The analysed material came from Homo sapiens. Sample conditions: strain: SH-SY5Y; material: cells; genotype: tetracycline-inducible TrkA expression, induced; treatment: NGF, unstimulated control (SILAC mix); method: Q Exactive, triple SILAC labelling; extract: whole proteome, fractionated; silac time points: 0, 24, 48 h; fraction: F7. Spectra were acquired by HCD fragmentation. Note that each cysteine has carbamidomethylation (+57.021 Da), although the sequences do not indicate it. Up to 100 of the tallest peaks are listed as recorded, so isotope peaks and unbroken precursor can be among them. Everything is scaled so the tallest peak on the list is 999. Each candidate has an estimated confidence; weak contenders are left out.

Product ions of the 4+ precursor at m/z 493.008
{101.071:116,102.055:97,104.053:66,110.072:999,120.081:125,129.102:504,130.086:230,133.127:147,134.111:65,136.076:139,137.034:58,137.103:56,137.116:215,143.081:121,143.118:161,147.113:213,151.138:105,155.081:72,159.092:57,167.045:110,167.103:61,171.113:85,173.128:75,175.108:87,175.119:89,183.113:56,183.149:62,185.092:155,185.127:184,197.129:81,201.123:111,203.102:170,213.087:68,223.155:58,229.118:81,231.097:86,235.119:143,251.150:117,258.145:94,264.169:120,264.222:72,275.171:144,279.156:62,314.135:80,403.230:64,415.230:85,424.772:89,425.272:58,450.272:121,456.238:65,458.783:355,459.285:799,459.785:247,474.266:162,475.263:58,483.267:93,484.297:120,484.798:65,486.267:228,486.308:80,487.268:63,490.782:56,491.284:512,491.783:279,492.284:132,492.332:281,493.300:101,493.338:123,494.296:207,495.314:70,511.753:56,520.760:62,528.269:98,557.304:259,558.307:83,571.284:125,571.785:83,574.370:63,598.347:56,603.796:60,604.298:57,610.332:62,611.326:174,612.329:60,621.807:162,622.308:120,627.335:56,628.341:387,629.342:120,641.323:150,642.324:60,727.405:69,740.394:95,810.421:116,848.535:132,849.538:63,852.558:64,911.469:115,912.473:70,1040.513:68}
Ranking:
- KSGAAAAAVTTETAQHAQGAK	99%
Chemical formula: C81H137N27O30
Monoisotopic mass: 1968.0025 Da
Matched intensity: 40%
Backbone bonds with an ion: 14 of 20
Source protein: Ferrochelatase, mitochondrial (FECH, P22830)
Position in protein: 37-57
Precursor neutral mass: 1968.003 Da
Annotated peaks: 101.07: immonium Q, 102.06: immonium E, 110.07: immonium H, 129.10: y1-H2O, 130.09: y1-NH3, 147.11: y1, 201.12: y2-NH3, 258.15: y3-NH3, 275.17: y3, 279.16: b7 2+, 403.23: y4, 415.23: b5, 456.24: y9 2+, 474.27: y5, 486.27: b6, 487.27: b6 13C, 511.75: y10-H2O 2+, 520.76: y10 2+, 557.30: b7, 558.31: b7 13C, 571.28: y11 2+, 571.79: y11 2+ 13C, 610.33: b8-H2O, 611.33: y6, 612.33: y6 13C, 621.81: y12 2+, 622.31: y12 2+ 13C, 628.34: b8, 629.34: b8 13C, 727.41: b9, 810.42: y8, 911.47: y9, 912.47: y9 13C, 1040.51: y10